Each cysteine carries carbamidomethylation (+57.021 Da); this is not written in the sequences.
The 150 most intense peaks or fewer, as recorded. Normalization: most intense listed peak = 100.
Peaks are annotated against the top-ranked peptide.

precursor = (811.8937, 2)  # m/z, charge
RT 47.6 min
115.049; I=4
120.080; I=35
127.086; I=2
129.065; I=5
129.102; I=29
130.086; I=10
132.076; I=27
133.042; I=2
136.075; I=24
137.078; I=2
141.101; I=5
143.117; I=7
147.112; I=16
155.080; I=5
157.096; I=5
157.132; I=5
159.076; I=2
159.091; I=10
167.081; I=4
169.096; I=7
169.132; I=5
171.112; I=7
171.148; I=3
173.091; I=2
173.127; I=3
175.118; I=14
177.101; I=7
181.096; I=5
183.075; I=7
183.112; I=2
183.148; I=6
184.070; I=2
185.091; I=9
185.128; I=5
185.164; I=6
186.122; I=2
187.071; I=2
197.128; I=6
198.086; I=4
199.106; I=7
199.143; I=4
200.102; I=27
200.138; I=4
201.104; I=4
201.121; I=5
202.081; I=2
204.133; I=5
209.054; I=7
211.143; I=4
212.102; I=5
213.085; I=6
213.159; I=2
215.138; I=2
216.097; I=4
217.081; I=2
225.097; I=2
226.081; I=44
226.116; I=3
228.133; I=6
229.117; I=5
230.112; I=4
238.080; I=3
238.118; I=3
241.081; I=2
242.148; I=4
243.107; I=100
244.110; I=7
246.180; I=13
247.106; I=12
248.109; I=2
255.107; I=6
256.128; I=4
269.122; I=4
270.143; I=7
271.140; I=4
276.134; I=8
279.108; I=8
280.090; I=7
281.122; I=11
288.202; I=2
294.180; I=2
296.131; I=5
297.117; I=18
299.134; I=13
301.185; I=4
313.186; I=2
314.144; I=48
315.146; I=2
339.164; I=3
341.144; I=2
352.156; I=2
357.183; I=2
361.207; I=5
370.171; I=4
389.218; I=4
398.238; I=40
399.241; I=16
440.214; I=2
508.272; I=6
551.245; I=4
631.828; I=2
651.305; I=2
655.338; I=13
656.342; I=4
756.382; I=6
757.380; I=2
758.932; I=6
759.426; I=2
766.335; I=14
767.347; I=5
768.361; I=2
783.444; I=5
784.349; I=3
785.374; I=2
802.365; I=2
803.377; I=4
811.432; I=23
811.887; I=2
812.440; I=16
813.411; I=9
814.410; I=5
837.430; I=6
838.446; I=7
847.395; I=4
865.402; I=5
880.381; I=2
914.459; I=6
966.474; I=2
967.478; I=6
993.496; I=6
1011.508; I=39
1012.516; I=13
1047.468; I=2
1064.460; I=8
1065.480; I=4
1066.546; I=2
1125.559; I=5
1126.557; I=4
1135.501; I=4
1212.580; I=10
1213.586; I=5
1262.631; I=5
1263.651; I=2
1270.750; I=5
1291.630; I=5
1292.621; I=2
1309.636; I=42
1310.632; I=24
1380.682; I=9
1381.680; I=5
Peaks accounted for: 147.112 y1, 246.180 y2, 361.207 y3, 508.272 y4, 655.338 y5, 756.382 y6, 914.459 y8, 1011.508 y9, 1125.559 y10, 1212.580 y11, 1309.636 y12, 1380.682 y13, 243.107 b2, 314.144 b3, 129.102 y1-H2O, 130.086 y1-NH3, 993.496 y9-H2O, 1291.630 y12-H2O, 225.097 b2-H2O, 226.081 b2-NH3, 296.131 b3-H2O, 297.117 b3-NH3, 803.377 parent-NH3^2+, 811.887 parent^2+, 141.101 int AP-CO, 157.096 int PS-CO, 159.076 int TG, 167.081 int PS-H2O, 169.096 int AP, 171.112 int PT-CO, 181.096 int PT-H2O, 184.070 int SN-H2O, 185.091 int PS, 199.106 int PT, 200.102 int QA, 202.081 int SN, 212.102 int NP, 238.118 int APS-H2O, 256.128 int APS, 281.122 int PSN-H2O, 299.134 int PSN, 370.171 int APSN, 651.305 int PTGTFF, 120.080 imm F, 201.104 int QA 13C, 244.110 b2 13C, 315.146 b3 13C, 656.342 y5 13C, 757.380 y6 13C, 1012.516 y9 13C, 1126.557 y10 13C, 1213.586 y11 13C, 1310.632 y12 13C, 1381.680 y13 13C
Leading candidate: NQAPSNPTGTFFDVK (99%)
Calculated monoisotopic mass: 1621.7736 Da
Explained intensity: 55%
Bond coverage: 12 of 14
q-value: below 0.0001
Residues the ladder does not order: N1-Q2, T8-G9

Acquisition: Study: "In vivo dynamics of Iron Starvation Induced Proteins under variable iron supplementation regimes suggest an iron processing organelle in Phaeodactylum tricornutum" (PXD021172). Sample origin: Phaeodactylum tricornutum. Conditions of this sample: material: cells. The sample was digested using trypsin. The instrument in this experiment was Q Exactive Plus.